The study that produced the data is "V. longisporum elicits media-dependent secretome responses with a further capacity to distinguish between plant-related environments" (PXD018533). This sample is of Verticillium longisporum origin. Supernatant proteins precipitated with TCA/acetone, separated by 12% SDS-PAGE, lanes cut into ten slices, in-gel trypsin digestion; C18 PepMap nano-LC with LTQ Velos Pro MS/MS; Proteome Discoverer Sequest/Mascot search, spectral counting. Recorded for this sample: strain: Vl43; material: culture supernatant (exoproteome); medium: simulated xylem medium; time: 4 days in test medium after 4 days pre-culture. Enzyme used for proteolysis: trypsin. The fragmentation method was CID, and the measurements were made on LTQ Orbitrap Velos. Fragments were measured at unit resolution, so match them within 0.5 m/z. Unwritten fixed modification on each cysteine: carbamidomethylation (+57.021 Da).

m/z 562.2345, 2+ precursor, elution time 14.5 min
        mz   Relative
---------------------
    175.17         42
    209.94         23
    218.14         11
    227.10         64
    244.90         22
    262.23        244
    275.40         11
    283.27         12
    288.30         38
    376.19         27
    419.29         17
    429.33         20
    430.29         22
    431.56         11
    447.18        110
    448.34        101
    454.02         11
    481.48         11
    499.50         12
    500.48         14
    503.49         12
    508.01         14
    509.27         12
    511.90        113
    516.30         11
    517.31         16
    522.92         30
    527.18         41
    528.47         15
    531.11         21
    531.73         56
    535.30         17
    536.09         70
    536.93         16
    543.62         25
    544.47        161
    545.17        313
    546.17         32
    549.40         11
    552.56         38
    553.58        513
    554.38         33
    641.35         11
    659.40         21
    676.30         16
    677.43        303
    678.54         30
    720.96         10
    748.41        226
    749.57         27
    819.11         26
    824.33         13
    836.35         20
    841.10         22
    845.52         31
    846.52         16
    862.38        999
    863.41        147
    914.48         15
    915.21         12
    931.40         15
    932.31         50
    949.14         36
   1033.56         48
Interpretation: TCNADNCLR [0.99]
Elemental formula: C41H70N16O17S2; Precursor error: -0.2 ppm; Share of listed intensity explained: 68%; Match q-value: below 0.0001; Neutral mass: 1122.454 Da; Order not fixed by the main ion series: D5-N6
Peak labels:
175.17 → y1
262.23 → b2
288.30 → y2
376.19 → b3
429.33 → b4-H2O
447.18 → b4
448.34 → y3
511.90 → y8++
553.58 → precursor-H2O++
677.43 → y5
678.54 → y5 isotope
748.41 → y6
749.57 → y6 isotope
836.35 → b7
845.52 → y7-NH3
846.52 → y7-NH3 isotope
862.38 → y7
863.41 → y7 isotope
932.31 → b8-NH3